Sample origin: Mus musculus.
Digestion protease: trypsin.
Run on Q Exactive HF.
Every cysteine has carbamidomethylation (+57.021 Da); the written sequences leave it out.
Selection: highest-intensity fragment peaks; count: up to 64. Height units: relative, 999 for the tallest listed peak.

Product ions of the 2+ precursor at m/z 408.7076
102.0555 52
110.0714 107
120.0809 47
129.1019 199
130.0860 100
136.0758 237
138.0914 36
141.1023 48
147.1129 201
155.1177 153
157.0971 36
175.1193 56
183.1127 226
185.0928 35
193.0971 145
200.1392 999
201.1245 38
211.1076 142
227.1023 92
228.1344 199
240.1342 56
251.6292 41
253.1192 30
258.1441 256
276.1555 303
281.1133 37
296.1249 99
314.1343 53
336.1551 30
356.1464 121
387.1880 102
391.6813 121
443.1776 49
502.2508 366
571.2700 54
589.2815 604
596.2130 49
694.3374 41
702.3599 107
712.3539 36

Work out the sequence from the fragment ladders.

From precursor m/z 408.7076 and charge 2+, the neutral mass comes to 815.401 Da.

y-ion series, C-terminus onward, starting at 19.018 (water plus a proton):
y1 147.1129: +128.0951 = K
y2 276.1555: +129.0426 = E
y4 502.2508: +226.0953 = a gap that could be E + P
y5 589.2815: +87.0307 = S
y6 702.3599: +113.0784 = L/I
Gap from the last y ion to MH+: 114.05 = N

Result: NLS[226.0953 Da]EK, incomplete where a mass is shown. Each L may be isoleucine.

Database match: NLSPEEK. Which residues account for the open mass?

PE weighs 226.095, for the gap of 226.0953.
The peptide's calculated mass is 815.402 Da.

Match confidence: 99%
Fragment ions: y1 (147.1129), y2 (276.1555), y4 (502.2508), y4^2 (251.6292), y5 (589.2815), y6 (702.3599), b2 (228.1344), y1-H2O (129.1019), y1-NH3 (130.0860), y2-H2O (258.1441), y3-H2O (387.1880), y5-H2O (571.2700), b2-NH3 (211.1076), a2 (200.1392), internal SP-CO (157.0971), internal LS-H2O (183.1127), internal SP (185.0928), internal LS (201.1245), internal PE (227.1023), internal SPE-H2O (296.1249), internal SPE (314.1343), internal PEE (356.1464), internal SPEE (443.1776), immonium E (102.0555)